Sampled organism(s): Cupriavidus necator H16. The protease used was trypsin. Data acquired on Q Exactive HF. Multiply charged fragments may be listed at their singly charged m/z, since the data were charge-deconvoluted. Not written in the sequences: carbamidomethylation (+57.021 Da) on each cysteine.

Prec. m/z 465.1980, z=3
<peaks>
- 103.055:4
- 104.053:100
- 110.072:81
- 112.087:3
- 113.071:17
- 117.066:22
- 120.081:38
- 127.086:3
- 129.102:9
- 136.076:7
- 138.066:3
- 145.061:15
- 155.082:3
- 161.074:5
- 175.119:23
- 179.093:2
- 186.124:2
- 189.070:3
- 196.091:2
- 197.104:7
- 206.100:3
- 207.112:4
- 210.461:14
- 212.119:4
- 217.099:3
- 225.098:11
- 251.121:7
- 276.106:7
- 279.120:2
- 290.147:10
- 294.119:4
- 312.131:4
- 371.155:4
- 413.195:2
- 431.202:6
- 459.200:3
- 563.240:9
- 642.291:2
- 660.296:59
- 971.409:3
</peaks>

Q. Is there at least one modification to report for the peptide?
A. No modifications to list.

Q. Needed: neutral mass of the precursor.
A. First m/z − 1.00728, then × 3: 1392.572 Da.

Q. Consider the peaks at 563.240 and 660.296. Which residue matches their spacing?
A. The distance between the peaks is 97.056, which fits the residue mass of proline (P), 97.053.

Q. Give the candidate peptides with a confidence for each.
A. {"SGMFSSHPGSEDR": 0.99}

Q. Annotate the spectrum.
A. 104.053 (imm. M), 110.072 (imm. H), 112.087 (imm. R-17), 117.066 (a2), 120.081 (imm. F), 127.086 (internal-PG-28), 145.061 (b2), 155.082 (internal-PG), 161.074 (internal-GM-28), 175.119 (y1), 189.070 (internal-GM), 197.104 (internal-SH-28), 225.098 (internal-SH), 276.106 (b3), 290.147 (y2), 294.119 (internal-SSH-18), 312.131 (internal-SSH), 371.155 (internal-PGSE), 459.200 (prec-18^3), 563.240 (y5), 642.291 (y6-18), 660.296 (y6), 971.409 (y9)

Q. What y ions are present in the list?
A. y1, y2, y5, y6 and y9.

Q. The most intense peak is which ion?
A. The ion imm. M accounts for m/z 104.053: the immonium ion of methionine.

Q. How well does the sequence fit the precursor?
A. The theoretical m/z is 465.1982, which gives an error of -0.5 ppm.

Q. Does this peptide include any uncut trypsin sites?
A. No.